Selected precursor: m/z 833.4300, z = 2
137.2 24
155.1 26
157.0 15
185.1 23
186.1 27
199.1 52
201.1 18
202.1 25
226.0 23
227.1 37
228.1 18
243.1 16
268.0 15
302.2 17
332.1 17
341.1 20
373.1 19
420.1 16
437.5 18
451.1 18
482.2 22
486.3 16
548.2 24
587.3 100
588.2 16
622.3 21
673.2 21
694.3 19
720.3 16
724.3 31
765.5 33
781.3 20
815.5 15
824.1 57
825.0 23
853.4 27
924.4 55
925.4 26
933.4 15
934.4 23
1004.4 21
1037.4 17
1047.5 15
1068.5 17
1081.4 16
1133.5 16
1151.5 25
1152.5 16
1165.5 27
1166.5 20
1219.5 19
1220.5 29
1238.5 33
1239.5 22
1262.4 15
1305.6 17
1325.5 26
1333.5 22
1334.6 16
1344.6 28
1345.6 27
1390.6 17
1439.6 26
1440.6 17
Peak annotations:
155.1 y1 +K(+8)
587.3 y5
724.3 y6 +H
853.4 y7 +E
924.4 y8 +A
1037.4 y9 +I
1151.5 y10 +N
1238.5 y11 +S
1325.5 y12 +S
1439.6 y13 +N
720.3 y13++
227.1 b2 +LL
341.1 b3 +N
268.0 y2-H2O
1133.5 y10-H2O
1220.5 y11-H2O
199.1 a2
824.1 p-H2O++
588.2 y5 iso1
1152.5 y10 iso1
1239.5 y11 iso1
1440.6 y13 iso1
Putative IDs:
  LLNSSNIAEHPGFMK(+8) [0.99]
Modified residues: a heavy SILAC label on K15; Theoretical neutral mass: 1664.8436 Da; Error: +1.1 ppm; Intensity explained: 44%; Protein's organism: Homo sapiens; Observed mass: 1664.845 Da; Order not shown by the fragments: P11-M14

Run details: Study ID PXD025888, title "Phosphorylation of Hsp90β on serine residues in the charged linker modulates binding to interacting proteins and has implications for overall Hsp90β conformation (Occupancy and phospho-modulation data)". Material from Homo sapiens was analysed. The measurements were made on Orbitrap Fusion. MS2 resolution: low (0.5 m/z tolerance).